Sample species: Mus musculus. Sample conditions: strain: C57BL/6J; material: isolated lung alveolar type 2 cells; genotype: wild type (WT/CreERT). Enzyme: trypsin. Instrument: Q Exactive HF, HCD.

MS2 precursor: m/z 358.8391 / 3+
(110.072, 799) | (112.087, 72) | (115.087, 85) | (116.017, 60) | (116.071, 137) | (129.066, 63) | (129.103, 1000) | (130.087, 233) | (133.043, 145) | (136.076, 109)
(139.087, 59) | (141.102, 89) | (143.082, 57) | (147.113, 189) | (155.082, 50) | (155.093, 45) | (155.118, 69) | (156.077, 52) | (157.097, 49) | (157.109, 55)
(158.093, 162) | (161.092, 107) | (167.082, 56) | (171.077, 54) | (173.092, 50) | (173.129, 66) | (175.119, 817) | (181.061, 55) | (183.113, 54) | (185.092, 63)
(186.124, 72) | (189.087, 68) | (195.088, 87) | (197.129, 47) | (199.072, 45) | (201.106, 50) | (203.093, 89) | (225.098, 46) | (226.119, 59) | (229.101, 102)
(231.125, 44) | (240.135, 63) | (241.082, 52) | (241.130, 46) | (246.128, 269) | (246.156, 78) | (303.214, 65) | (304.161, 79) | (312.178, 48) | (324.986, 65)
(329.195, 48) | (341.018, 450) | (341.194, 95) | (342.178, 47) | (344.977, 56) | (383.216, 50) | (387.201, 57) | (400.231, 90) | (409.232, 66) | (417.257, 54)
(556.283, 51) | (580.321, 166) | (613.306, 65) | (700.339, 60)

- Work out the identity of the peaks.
  129.103: y1-H2O, 110.072: immonium H, 246.128: a2, 130.087: y1-NH3, 147.113: y1, 133.043: a1, 341.194: y3, 613.306: y6, 700.339: y7, 556.283: y5

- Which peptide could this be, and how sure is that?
  1. C(+57.02)LTSGSQGHK (near certain, 99%)